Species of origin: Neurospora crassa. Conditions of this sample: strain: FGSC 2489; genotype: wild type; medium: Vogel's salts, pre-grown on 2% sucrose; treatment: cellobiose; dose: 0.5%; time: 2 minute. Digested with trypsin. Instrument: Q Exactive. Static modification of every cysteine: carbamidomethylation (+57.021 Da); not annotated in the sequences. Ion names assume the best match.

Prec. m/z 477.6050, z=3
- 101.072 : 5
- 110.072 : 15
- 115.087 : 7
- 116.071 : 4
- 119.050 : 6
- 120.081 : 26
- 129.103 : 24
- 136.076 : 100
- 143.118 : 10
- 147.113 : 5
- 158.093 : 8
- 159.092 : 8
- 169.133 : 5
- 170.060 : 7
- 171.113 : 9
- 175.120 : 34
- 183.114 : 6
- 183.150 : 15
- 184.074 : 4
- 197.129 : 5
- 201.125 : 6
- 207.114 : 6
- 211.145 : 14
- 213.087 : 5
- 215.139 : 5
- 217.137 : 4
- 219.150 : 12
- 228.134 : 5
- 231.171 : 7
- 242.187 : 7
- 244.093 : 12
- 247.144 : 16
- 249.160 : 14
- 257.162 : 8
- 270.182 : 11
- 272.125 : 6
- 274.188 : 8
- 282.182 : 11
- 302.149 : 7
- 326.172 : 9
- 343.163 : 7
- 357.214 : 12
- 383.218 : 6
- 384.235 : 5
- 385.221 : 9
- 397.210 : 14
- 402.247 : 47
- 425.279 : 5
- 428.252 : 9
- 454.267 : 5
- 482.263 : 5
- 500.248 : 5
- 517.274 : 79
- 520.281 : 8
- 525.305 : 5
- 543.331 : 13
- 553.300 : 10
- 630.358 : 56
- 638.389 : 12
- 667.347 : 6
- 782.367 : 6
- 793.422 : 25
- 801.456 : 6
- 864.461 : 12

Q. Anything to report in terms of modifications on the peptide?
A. No modifications to list.

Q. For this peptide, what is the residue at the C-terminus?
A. R, arginine.

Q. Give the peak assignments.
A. 175.120 -> y1 +R | 274.188 -> y2 +V | 402.247 -> y3 +Q | 517.274 -> y4 +D | 630.358 -> y5 +L | 793.422 -> y6 +Y | 864.461 -> y7 +A | 397.210 -> y10^3 +DPL | 242.187 -> b2 +LK | 357.214 -> b3 +D | 454.267 -> b4 +P | 638.389 -> b6 +LA | 801.456 -> b7 +Y | 158.093 -> y1-NH3 | 257.162 -> y2-NH3 | 384.235 -> y3-H2O | 385.221 -> y3-NH3 | 500.248 -> y4-NH3 | 183.150 -> internal PL-CO | 211.145 -> internal PL | 213.087 -> internal DP | 228.134 -> internal QV | 244.093 -> internal DQ | 282.182 -> internal PLA | 326.172 -> internal DPL | 343.163 -> internal DQV | 101.072 -> imm Q | 136.076 -> imm Y

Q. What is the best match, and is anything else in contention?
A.
- LKDPLAYLDQVR [0.99]